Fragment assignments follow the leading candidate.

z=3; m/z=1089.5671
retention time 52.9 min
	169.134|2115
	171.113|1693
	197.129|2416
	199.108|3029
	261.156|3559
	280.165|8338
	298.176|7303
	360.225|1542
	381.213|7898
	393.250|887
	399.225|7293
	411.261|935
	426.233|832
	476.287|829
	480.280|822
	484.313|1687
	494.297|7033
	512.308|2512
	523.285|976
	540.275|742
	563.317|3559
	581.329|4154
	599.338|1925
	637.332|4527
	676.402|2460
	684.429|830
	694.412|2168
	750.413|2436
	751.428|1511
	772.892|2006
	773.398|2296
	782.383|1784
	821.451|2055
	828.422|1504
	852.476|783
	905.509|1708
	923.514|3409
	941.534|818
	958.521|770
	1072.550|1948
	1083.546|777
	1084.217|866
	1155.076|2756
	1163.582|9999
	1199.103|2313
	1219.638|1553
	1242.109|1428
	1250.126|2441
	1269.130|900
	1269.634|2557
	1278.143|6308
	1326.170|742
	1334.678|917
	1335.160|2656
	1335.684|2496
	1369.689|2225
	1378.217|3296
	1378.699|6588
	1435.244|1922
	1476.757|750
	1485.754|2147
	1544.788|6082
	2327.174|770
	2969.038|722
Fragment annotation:
m/z 261.156: y2 +NK
m/z 360.225: y3 +V
m/z 523.285: y4 +Y
m/z 637.332: y5 +N
m/z 750.413: y6 +I
m/z 821.451: y7 +A
m/z 958.521: y8 +H
m/z 1072.550: y9 +N
m/z 1219.638: y10 +F
m/z 1544.788: y13 +PVE
m/z 772.892: y13 2+
m/z 1163.582: y20 2+
m/z 1199.103: y21 2+ +A
m/z 1278.143: y23 2+ +GT
m/z 1334.678: y24 2+ +L
m/z 199.108: b2 +TP
m/z 298.176: b3 +V
m/z 399.225: b4 +T
m/z 512.308: b5 +I
m/z 599.338: b6 +S
m/z 941.534: b10
m/z 828.422: y14-NH3 2+
m/z 1155.076: y20-NH3 2+
m/z 1269.130: y23-H2O 2+
m/z 1269.634: y23-NH3 2+
m/z 1326.170: y24-NH3 2+
m/z 1369.689: y25-NH3 2+
m/z 1476.757: y27-NH3 2+
m/z 280.165: b3-H2O
m/z 381.213: b4-H2O
m/z 494.297: b5-H2O
m/z 581.329: b6-H2O
m/z 694.412: b7-H2O
m/z 751.428: b8-H2O
m/z 852.476: b9-H2O
m/z 923.514: b10-H2O
m/z 1250.126: b24-H2O 2+
m/z 171.113: a2
m/z 484.313: a5
m/z 169.134: internal PV-CO
m/z 197.129: internal PV
m/z 411.261: internal PVTI
m/z 426.233: internal PSLQ
m/z 540.275: internal PSLQN
m/z 773.398: y13 2+ isotope
Leading candidate: TPVTISLGTAPSLQNNQPVEFNHAINYVNK
Confidence: 0.99
Formula: C145H228N40O46 | Monoisotopic mass: 3265.6731 Da | Precursor error: +1.9 ppm | Cleavages seen: 18 of 29 | Protein match: Paired amphipathic helix protein Sin3a (SIN3A, Q96ST3) | Residues the ladder does not order: T1-P2, G8-T9, P11-Q17, P18-E20, N29-K30

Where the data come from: Organism(s): Homo sapiens. Acquired with HCD fragmentation.